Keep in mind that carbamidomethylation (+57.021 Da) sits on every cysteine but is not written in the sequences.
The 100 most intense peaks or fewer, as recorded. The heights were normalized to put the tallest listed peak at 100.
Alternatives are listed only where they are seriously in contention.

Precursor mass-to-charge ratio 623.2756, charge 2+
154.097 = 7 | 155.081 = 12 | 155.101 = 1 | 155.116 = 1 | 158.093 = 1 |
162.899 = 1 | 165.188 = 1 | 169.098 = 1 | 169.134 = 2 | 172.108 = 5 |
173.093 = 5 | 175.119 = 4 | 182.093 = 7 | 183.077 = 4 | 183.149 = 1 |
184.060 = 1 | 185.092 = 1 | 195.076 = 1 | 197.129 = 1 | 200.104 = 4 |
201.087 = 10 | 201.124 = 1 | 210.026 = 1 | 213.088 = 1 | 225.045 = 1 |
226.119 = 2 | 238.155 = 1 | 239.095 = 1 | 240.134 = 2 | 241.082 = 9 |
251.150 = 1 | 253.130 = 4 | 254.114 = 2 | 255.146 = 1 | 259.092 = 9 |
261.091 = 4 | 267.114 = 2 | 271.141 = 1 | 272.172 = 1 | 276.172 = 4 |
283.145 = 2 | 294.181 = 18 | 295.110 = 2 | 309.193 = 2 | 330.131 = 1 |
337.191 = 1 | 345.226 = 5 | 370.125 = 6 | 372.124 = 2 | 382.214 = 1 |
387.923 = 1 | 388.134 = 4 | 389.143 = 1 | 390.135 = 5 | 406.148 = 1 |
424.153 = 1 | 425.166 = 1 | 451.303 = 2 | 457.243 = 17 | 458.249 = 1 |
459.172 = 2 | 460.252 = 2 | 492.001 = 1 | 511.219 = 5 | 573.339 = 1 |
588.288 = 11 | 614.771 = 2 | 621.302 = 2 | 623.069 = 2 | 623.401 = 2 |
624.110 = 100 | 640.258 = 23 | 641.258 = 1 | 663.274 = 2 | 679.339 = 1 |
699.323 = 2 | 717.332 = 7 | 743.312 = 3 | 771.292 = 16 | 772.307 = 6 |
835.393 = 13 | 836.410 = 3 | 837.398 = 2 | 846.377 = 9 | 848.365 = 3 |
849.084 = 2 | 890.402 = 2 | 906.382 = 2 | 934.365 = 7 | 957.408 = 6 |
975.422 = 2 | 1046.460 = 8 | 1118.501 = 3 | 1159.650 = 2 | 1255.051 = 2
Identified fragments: 294.18 = y2 +FK | 457.24 = y3 +Y | 588.29 = y4 +M | 717.33 = y5 +E | 846.38 = y6 +E | 975.42 = y7 +E | 1046.46 = y8 +A | 200.10 = b2 +QA | 271.14 = b3 +A | 276.17 = y2-H2O | 699.32 = y5-H2O | 957.41 = y7-H2O | 182.09 = b2-H2O | 183.08 = b2-NH3 | 253.13 = b3-H2O | 254.11 = b3-NH3 | 511.22 = b5-H2O | 640.26 = b6-H2O | 771.29 = b7-H2O | 934.37 = b8-H2O | 172.11 = a2 | 614.77 = p-NH3 2+ | 173.09 = internal-AE-CO | 201.09 = internal-AE | 241.08 = internal-EE-H2O | 259.09 = internal-EE | 261.09 = internal-EM | 295.11 = internal-MY | 330.13 = internal-AEE | 370.13 = internal-EEE-H2O | 372.12 = internal-EEM-H2O | 388.13 = internal-EEE | 390.14 = internal-EEM | 406.15 = internal-EMY-H2O | 424.15 = internal-EMY | 459.17 = internal-AEEE | 458.25 = y3 13C | 641.26 = b6-H2O 13C
Putative peptide: QAAEEEMYFK (prob. 0.99)
PTMs: none; Theoretical neutral mass: 1244.5383 Da; Mass error: -1.4 ppm; Matched intensity: 51%; Backbone bonds with an ion: 7 of 9; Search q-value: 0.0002; Stretches of unproven order: Q1-A2, F9-K10

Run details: Sample details: organism: Carassius carassius. Digested with trypsin. Spectrometer: Q Exactive.